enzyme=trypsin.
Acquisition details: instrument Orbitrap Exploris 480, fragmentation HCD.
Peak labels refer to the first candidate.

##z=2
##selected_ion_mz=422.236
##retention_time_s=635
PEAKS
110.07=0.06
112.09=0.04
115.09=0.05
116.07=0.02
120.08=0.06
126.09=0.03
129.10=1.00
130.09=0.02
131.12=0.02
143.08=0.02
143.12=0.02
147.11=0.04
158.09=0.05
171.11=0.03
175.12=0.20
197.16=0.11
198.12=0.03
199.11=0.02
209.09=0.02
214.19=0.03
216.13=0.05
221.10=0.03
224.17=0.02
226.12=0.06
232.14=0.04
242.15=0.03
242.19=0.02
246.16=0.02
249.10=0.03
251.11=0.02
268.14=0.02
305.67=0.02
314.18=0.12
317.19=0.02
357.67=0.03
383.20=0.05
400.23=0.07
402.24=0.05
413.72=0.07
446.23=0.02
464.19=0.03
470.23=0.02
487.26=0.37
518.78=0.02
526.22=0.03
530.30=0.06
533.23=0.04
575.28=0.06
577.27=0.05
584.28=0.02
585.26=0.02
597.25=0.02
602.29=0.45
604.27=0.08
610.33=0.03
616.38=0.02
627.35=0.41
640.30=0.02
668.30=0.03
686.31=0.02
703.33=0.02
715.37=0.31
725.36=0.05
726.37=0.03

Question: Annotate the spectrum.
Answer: 112.09 is Imm-R-17 | 158.09 is y1-17 | 175.12 is y1 | 214.19 is a2 | 224.17 is b2-18 | 242.19 is b2 | 383.20 is y3-17 | 400.23 is y3 | 413.72 is prec-17^2+ | 487.26 is y4 | 584.28 is y5-18 | 585.26 is y5-17 | 602.29 is y5 | 715.37 is y6

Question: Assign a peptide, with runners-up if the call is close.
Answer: {"KIDSPQR": "very strong"}

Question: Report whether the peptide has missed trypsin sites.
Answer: Missed sites: 1, after K1.

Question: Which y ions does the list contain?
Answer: y1, y3, y4, y5 and y6.